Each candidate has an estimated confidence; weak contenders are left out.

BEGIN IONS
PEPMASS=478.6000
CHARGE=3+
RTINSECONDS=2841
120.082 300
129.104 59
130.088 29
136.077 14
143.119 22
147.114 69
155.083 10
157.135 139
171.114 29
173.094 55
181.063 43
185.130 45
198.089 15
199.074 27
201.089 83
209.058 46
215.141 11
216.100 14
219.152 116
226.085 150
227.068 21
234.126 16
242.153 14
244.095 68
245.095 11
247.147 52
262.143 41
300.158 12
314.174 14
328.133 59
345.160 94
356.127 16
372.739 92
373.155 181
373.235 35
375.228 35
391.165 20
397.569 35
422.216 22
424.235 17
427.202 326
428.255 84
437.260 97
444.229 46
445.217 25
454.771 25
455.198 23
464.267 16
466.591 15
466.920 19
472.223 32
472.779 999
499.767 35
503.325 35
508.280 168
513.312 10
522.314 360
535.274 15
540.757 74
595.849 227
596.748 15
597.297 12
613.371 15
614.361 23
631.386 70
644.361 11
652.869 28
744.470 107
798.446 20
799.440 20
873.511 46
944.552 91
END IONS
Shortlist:
- ENFVAEIQKRLS [almost certain]
Elemental formula: C63H104N18O20
Monoisotopic mass: 1432.7674 Da
Precursor error: +7.5 ppm
Explained intensity: 62%
Bonds covered: 9 of 11
Protein's organism: Homo sapiens
Order not shown by the fragments: R10-S12
What each peak is: 375.228 is y3, 503.325 is y4, 631.386 is y5, 744.470 is y6, 372.739 is y6^2, 873.511 is y7, 437.260 is y7^2, 944.552 is y8, 472.779 is y8^2, 522.314 is y9^2, 595.849 is y10^2, 397.569 is y10^3, 652.869 is y11^2, 244.095 is b2, 391.165 is b3, 613.371 is y5-H2O, 614.361 is y5-NH3, 428.255 is y7-H2O^2, 464.267 is y8-NH3^2, 513.312 is y9-H2O^2, 644.361 is y11-NH3^2, 226.085 is b2-H2O, 227.068 is b2-NH3, 373.155 is b3-H2O, 472.223 is b4-H2O, 216.100 is a2, 143.119 is internal VA-CO, 171.114 is internal VA, 300.158 is internal VAE, 120.082 is imm F

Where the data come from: The sample originates from Homo sapiens. Fragmentation method: HCD.